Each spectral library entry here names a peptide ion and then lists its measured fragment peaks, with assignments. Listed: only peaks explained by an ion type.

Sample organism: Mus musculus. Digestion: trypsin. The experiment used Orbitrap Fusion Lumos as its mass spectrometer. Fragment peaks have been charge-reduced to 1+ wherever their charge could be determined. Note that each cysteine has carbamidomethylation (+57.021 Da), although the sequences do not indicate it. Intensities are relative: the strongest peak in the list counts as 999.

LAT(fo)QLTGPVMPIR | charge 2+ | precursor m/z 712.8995
```
[157.13] 94 = a2
[175.12] 70 = y1
[185.13] 147 = b2
[197.13] 34 = int. PV
[242.15] 28 = int. QL
[314.17] 45 = b3
[329.15] 45 = int. AT(fo)Q
[368.23] 71 = y3-NH3
[385.26] 174 = y3
[442.23] 67 = b4
[516.30] 71 = y4
[527.32] 40 = a5
[555.32] 27 = b5
[769.44] 679 = y7
[870.49] 999 = y8
[983.57] 329 = y9
[1111.63] 65 = y10
[1222.66] 72 = y11-H2O
[1240.67] 84 = y11
[1311.70] 34 = y12
```
Confidence in the match: 90%